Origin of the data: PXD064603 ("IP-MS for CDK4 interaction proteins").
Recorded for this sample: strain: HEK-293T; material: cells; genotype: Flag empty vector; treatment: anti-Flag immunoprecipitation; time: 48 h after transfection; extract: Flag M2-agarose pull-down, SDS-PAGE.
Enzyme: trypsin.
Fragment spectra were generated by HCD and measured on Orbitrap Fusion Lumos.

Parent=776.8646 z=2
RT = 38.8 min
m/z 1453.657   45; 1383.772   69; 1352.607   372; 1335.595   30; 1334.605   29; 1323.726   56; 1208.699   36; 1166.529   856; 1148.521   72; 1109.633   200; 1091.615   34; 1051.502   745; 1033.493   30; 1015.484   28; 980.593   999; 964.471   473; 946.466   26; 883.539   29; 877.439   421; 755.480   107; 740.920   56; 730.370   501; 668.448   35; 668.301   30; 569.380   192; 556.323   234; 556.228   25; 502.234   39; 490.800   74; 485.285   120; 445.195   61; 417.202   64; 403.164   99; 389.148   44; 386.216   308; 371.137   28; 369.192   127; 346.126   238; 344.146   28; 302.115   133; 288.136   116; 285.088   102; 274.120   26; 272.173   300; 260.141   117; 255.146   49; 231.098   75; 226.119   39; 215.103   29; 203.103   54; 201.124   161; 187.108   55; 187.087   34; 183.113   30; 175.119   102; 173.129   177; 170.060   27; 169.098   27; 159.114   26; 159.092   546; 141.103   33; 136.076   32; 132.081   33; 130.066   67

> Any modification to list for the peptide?
Yes, the peptide carries propionamide on C8.

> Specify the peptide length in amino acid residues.
Its length is 13 residues.

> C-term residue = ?
Residue: arginine (R).

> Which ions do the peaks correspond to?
{"175.119": "y1", "272.173": "y2", "386.216": "y3", "485.285": "y4", "556.323": "y5", "730.370": "y6", "877.439": "y7", "964.471": "y8", "1051.502": "y9", "1166.529": "y10", "1352.607": "y11", "1453.657": "y12", "201.124": "b2", "502.234": "b4", "255.146": "y2-NH3", "946.466": "y8-H2O", "1033.493": "y9-H2O", "1148.521": "y10-H2O", "1334.605": "y11-H2O", "1335.595": "y11-NH3", "668.301": "y11-NH3²⁺", "183.113": "b2-H2O", "369.192": "b3-H2O", "173.129": "a2", "260.141": "TW-CO internal", "274.120": "WD-CO internal", "288.136": "TW internal", "302.115": "WD internal", "371.137": "WDS-H2O internal", "389.148": "WDS internal", "403.164": "TWD internal", "159.092": "immonium W"}

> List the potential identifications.
  VTWDSSFC(pam)AVNPR [probable]

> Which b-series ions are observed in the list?
b2 and b4.

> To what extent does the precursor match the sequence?
Calculated m/z: 776.8643; error: +0.4 ppm.

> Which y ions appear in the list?
y1, y2, y3, y4, y5, y6, y7, y8, y9, y10, y11 and y12.